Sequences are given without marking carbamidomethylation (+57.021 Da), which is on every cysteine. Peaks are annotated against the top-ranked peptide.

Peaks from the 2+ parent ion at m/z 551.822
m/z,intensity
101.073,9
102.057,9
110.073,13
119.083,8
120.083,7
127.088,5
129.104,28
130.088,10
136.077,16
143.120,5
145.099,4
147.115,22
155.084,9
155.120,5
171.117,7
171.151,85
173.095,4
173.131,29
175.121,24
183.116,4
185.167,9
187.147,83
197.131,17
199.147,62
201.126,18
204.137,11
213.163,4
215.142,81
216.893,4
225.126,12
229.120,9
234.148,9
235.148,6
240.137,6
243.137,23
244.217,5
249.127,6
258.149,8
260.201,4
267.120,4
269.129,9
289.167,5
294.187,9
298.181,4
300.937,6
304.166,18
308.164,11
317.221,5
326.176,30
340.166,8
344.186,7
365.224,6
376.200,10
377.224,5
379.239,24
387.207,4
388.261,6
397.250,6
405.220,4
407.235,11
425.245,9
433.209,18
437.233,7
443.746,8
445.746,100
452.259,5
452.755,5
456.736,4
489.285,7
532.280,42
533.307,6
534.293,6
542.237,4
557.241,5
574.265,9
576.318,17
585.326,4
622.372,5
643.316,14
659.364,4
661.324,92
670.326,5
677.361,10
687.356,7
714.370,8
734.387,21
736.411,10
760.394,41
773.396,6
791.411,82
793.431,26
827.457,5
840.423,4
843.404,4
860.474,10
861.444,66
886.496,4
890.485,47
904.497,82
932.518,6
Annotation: 171.151: a2, 175.121: y1, 199.147: b2, 240.137: internal-LSG-H2O, 258.149: internal-LSG, 289.167: y3, 376.200: y4, 387.207: y9-H2O++, 443.746: y10-H2O++, 452.755: y10++, 489.285: y5, 576.318: y6, 677.361: y7, 734.387: y8, 773.396: y9-H2O, 791.411: y9, 904.497: y10
Rank 1: VVLGGTSLSGGR
Certainty: 0.99
Modifications: none
Calculated monoisotopic mass: 1101.6142 Da
Cleavages seen: 9 of 11
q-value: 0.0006
Protein: Ribose ABC transporter permease (rbsC, A0AAW9JTU5)
Cleavage: one end was not made by the enzyme
Residues the ladder does not order: none

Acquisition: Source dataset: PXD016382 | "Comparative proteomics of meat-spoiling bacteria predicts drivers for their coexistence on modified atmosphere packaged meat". Sample conditions: material: bacterial cells; medium: meat simulation medium; time: exponential growth phase. Digest: trypsin. Precursors were fragmented using HCD; instrument: Q Exactive HF-X.